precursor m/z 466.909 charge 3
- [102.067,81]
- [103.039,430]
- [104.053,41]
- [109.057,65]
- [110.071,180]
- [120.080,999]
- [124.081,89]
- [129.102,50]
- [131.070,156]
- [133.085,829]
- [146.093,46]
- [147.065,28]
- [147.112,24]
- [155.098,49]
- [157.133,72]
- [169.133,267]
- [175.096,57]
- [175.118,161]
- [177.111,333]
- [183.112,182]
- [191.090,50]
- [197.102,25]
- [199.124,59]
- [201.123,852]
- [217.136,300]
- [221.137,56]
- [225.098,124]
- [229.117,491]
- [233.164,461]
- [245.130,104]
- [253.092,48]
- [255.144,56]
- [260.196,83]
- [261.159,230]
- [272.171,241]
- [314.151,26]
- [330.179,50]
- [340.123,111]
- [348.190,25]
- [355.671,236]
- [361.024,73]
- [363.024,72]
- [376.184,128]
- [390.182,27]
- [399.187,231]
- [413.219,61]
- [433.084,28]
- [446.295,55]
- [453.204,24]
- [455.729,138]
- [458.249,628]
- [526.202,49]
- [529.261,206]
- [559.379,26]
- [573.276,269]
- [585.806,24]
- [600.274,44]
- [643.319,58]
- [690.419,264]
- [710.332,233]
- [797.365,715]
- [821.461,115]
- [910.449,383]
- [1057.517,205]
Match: IDIFLSHDWPR
Certainty: 0.99
Mods: none | Formula: C66H95N17O17 | Bonds covered: 10 of 10 | Taxon: Homo sapiens | Neutral mass: 1397.705 Da
Peak annotations: 120.08 immonium F; 201.12 a2; 797.37 y6; 458.25 y3; 229.12 b2; 233.16 internal IF-28; 910.45 y7; 573.28 y4; 272.17 y2; 355.67 y5^2; 710.33 y5; 399.19 y6^2; 261.16 internal IF; 529.26 y8^2; 1057.52 y8; 110.07 immonium H; 175.12 y1; 455.73 y7^2; 376.18 internal DIF; 225.10 internal SH; 340.12 internal SHD; 643.32 y10^2; 255.14 y2-17; 330.18 internal FLS-18; 526.20 internal SHDW; 253.09 internal HD; 390.18 y6-18^2; 197.10 internal SH-28; 348.19 internal FLS; 585.81 y9^2; 453.20 internal LSHD

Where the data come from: The sample is from Homo sapiens. The sample: run type: fraction series; strain: HCCLM3; material: cells; health: hepatocellular carcinoma; method: Q Exactive, data-dependent LC-MS/MS. Fragmentation method: HCD.